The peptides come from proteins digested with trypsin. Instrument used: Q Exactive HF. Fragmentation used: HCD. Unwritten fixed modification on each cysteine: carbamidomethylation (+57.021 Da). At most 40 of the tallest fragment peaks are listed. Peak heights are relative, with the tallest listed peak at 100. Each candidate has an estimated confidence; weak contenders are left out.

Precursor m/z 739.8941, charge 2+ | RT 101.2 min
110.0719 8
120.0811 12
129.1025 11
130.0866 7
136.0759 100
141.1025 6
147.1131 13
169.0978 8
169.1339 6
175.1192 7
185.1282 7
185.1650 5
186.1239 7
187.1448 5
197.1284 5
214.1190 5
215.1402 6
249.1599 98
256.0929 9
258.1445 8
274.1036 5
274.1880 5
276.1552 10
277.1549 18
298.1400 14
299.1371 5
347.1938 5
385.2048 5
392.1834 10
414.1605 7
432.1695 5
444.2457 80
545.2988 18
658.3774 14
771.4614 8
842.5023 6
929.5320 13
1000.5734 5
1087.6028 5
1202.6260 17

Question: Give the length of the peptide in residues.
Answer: Its length is 14 residues.

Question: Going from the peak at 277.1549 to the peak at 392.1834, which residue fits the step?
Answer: The gap amounts to 115.0285; the matching residue is aspartate (D) at residue mass 115.0269.

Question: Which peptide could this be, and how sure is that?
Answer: YIDSASAILTPAEK, probability 99%

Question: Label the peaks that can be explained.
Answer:
| m/z | ion |
|---|---|
| 147.1131 | y(1) |
| 276.1552 | y(2) |
| 347.1938 | y(3) |
| 444.2457 | y(4) |
| 545.2988 | y(5) |
| 658.3774 | y(6) |
| 771.4614 | y(7) |
| 842.5023 | y(8) |
| 929.5320 | y(9) |
| 1000.5734 | y(10) |
| 1087.6028 | y(11) |
| 1202.6260 | y(12) |
| 277.1549 | b(2) |
| 392.1834 | b(3) |
| 129.1025 | y(1)-H2O |
| 130.0866 | y(1)-NH3 |
| 258.1445 | y(2)-H2O |
| 249.1599 | a(2) |
| 141.1025 | int(PA-CO) |
| 169.0978 | int(PA) |
| 185.1282 | int(AI) |
| 187.1448 | int(LT-CO) |
| 197.1284 | int(LT-H2O) |
| 215.1402 | int(LT) |
| 256.0929 | int(DSA-H2O) |
| 274.1036 | int(DSA) |
| 298.1400 | int(PAE) |
| 136.0759 | immonium Y |